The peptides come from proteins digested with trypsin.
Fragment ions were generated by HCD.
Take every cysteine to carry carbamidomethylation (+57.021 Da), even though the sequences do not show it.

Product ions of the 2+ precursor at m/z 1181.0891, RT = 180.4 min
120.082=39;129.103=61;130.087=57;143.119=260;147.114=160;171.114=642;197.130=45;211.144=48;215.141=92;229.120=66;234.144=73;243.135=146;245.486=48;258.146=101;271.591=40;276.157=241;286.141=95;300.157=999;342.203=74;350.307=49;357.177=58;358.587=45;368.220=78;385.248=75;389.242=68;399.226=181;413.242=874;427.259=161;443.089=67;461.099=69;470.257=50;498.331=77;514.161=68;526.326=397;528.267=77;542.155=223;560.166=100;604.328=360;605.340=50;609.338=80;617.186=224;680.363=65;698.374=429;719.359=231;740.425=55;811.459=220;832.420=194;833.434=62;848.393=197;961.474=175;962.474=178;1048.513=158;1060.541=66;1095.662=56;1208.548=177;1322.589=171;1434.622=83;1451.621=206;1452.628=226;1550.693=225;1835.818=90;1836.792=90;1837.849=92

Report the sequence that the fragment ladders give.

The 2+ precursor at m/z 1181.0891 corresponds to a neutral mass of 2360.164 Da.

Series: y; read from: C-terminus; start: water plus a proton (19.018):
y1 147.114: +128.096 = K
y2 276.157: +129.043 = E
y3 389.242: +113.085 = L/I
y5 604.328: +215.086 = a gap consistent with N + T, or Q + S
y6 719.359: +115.031 = D
y7 848.393: +129.034 = E
y8 961.474: +113.081 = L/I
y9 1048.513: +87.039 = S
y10 1208.548: +160.035 = C(+57.02)
y11 1322.589: +114.041 = N
y12 1451.621: +129.032 = tentatively E
y13 1550.693: +99.072 = V
y? 1835.818: +285.125 = a gap consistent with E + R
From the final y ion to the full peptide (MH+): 525.35 = an unresolved gap

b ladder, read from the N-terminal end, beginning with a proton (1.007):
b2 171.114: +170.107 = a gap consistent with A + V, or G + L/I
b3 300.157: +129.043 = E
b4 413.242: +113.085 = L/I
b5 526.326: +113.084 = L/I
b7 698.374: +172.048 = a gap consistent with D + G
b8 811.459: +113.085 = L/I

Reading, N- to C-terminus: {170.107}ELL{172.048}LV{129.032}NCSLED{215.086}LEK (unresolved stretches are given as masses). Each L may be isoleucine.

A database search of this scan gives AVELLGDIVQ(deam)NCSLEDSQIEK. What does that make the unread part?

The gap of 170.107 is AV, calculated 170.106.
The gap of 172.048 is GD, calculated 172.048.
The gap of 129.032 is Q(deam), calculated 129.043.
The gap of 215.086 is SQ, calculated 215.091.
The whole peptide comes to 2360.142 Da, against 2360.164 measured.

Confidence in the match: highly likely, 95%
Peak labels: 300.157 is b(3), 413.242 is b(4), 171.114 is b(2), 698.374 is b(7), 526.326 is b(5), 604.328 is y(5), 143.119 is a(2), 276.157 is y(2), 719.359 is y(6), 1452.628 is y(12) iso1, 1550.693 is y(13), 811.459 is b(8), 1451.621 is y(12), 848.393 is y(7), 399.226 is int. LLGD, 962.474 is y(8) iso1, 1208.548 is y(10), 961.474 is y(8), 1322.589 is y(11), 147.114 is y(1), 1048.513 is y(9), 243.135 is int. EL, 258.146 is y(2)-18, 286.141 is int. LGD, 215.141 is int. EL-28, 1835.818 is y(16), 1434.622 is y(12)-17, 498.331 is a(5), 385.248 is a(4), 342.203 is int. VEL, 389.242 is y(3), 229.120 is int. VE, 680.363 is b(7)-18, 129.103 is y(1)-18, 130.087 is y(1)-17